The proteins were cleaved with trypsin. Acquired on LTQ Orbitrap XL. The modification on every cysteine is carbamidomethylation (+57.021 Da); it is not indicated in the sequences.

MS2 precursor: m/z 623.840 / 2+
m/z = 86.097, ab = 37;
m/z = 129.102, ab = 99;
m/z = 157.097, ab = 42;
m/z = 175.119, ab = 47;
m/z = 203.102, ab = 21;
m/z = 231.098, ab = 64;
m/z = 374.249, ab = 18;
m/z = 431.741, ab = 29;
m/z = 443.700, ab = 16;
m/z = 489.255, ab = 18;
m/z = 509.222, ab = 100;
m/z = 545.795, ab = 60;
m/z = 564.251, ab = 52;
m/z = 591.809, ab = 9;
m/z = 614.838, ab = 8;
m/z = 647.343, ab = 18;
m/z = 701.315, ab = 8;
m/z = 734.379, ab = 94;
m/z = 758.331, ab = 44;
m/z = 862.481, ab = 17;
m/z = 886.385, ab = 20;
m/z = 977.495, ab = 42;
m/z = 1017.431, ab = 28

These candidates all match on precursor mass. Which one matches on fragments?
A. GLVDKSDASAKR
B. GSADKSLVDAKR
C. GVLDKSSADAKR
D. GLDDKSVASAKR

Candidate C.

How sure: confident
Peaks accounted for: {"86.097": "Imm-L/I", "129.102": "a(2)", "157.097": "b(2)", "175.119": "y(1)", "374.249": "y(3)", "431.741": "y(8)(2+)", "489.255": "y(9)(2+)", "545.795": "y(10)(2+)", "614.838": "prec-H2O(2+)", "647.343": "y(6)", "734.379": "y(7)", "862.481": "y(8)", "977.495": "y(9)"}
Apparently also in the isolation window: TEMGAGHGGMSGR [z=2] - b(2) 231.098, y(6) 564.251, y(7) 701.315, y(8) 758.331, y(11) 1017.431